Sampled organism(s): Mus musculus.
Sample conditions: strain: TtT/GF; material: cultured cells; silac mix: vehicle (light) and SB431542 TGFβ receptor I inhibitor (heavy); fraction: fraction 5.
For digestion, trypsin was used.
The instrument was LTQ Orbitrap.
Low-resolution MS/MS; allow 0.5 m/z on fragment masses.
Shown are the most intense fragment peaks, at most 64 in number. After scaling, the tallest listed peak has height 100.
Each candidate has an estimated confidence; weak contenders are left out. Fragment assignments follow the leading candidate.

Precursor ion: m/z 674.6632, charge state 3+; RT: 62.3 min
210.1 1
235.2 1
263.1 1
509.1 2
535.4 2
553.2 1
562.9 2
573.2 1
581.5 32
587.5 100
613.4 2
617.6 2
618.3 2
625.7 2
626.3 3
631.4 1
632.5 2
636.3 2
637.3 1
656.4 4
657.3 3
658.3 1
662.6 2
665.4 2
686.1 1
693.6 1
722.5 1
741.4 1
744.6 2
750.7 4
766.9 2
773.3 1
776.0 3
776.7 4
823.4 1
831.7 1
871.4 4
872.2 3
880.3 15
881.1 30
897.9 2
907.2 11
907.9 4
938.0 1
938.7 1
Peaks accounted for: 750.7: y13++, 880.3: y15++, 587.5: y15+++, 744.6: b12++, 907.2: b15++, 871.4: y15-H2O++, 581.5: y15-H2O+++
Call: FDPYEHEALFHTPVEGK[Label:13C(6)] (confidence 99%)
Elemental formula: C88[13C]6H130N22O28; Calculated monoisotopic mass: 2020.9626 Da; Intensity explained: 63%; Backbone bonds with an ion: 4 of 16; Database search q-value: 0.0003; From protein: GrpE protein homolog 1, mitochondrial (Grpel1, Q99LP6); Position in protein: 170-186